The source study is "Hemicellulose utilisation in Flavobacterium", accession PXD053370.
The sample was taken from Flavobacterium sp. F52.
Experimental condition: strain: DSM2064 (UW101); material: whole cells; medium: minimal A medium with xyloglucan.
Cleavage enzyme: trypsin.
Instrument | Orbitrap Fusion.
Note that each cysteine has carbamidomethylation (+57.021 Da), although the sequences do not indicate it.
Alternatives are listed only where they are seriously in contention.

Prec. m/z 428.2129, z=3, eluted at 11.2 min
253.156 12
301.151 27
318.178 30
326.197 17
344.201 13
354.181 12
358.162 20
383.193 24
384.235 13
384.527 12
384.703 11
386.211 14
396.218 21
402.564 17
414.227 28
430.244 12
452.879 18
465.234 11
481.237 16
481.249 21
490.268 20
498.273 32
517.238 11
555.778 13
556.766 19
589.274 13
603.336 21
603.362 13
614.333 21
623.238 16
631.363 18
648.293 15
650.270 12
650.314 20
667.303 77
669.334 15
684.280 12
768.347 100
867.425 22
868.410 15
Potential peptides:
1) TADKVTGEYNGK (0.99)
Modifications: none | Formula: C54H87N15O21 | Explained intensity: 36%
Identified fragments: y3-NH3 at 301.151, y3 at 318.178, y4 at 481.237, y10++ at 555.778, y6-NH3 at 650.270, y6 at 667.303, y7 at 768.347, y8 at 867.425